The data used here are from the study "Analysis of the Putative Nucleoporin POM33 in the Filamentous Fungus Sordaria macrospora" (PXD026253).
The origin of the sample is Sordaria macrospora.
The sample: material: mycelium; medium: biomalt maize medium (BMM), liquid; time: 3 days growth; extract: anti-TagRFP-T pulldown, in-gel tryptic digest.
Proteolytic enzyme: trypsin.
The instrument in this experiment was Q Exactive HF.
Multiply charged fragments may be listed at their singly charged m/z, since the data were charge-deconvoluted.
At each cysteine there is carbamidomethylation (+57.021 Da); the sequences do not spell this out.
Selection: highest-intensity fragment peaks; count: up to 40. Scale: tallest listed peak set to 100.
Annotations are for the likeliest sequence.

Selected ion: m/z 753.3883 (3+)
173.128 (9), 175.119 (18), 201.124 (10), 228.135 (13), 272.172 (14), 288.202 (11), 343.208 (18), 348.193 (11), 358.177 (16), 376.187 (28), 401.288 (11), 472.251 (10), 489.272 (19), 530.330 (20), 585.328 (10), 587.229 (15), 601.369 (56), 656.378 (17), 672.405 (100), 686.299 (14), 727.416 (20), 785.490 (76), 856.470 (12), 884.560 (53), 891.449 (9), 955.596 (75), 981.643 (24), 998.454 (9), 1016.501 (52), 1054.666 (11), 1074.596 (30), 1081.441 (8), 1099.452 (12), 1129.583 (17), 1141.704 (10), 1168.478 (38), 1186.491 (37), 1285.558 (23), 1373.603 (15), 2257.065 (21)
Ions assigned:
175.119 y1 +R
288.202 y2 +L
401.288 y3 +L
530.330 y4 +E
601.369 y5 +A
672.405 y6 +A
785.490 y7 +L
884.560 y8 +V
955.596 y9 +A
1054.666 y10 +V
1141.704 y11 +S
228.135 b2 +VQ
587.229 b5 +DDE
686.299 b6 +V
1099.452 b11-H2O
1186.491 b12-H2O
1285.558 b13-H2O
1129.583 prec^2+
Ranking: {"VQDDEVGDGTTSVAVLAAELLR": 0.99}
PTMs: none
Formula: C95H160N26O37
Calculated monoisotopic mass: 2257.1438 Da
Cleavages seen: 14 of 21
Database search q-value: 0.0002
Protein: CCT-beta (SMACR_03648, A0A8S9A137)
Residues: 42-63
Taxon: Sordaria macrospora
Measured neutral mass: 2257.143 Da